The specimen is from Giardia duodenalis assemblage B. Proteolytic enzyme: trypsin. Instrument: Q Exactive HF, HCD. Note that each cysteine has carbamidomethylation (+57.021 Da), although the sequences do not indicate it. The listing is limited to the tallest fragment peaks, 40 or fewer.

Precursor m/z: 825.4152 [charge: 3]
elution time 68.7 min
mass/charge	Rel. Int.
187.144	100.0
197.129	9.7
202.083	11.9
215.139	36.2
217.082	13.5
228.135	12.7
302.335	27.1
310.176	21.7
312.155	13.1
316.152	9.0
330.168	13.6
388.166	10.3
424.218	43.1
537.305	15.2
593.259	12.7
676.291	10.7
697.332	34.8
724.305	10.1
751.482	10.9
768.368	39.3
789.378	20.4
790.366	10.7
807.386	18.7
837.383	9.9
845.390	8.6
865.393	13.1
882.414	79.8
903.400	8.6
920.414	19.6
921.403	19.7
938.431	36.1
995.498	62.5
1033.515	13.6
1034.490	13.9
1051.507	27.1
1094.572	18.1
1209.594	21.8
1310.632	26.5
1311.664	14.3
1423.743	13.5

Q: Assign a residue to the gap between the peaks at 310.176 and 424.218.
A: Taking the difference yields 114.042, in agreement with asparagine (N), residue mass 114.043.

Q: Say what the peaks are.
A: {"a2": 187.144, "b2-H2O": 197.129, "NS internal": 202.083, "b2": 215.139, "TD internal": 217.082, "LN internal": 228.135, "y2": 310.176, "b3-NH3": 312.155, "TDV internal": 316.152, "LTD internal": 330.168, "CIN internal": 388.166, "y3": 424.218, "y4": 537.305, "b6-H2O": 676.291, "y5": 697.332, "y6": 768.368, "b7-H2O": 789.378, "b7-NH3": 790.366, "b7": 807.386, "y7-NH3": 865.393, "y7": 882.414, "b8-H2O": 920.414, "b8-NH3": 921.403, "b8": 938.431, "y8": 995.498, "b9-H2O": 1033.515, "b9-NH3": 1034.490, "b9": 1051.507, "y9": 1094.572, "y10": 1209.594, "y11": 1310.632, "y12": 1423.743}

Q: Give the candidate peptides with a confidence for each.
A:
#1 TLNSDYLMILTDVLNACINYK (confident)

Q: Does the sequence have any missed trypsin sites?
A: The peptide contains none.

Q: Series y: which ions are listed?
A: y2, y3, y4, y5, y6, y7, y8, y9, y10, y11 and y12.

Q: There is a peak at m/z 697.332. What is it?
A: The peak at m/z 697.332 comes from y5, that is, the last 5 residues (CINYK), charge 1+.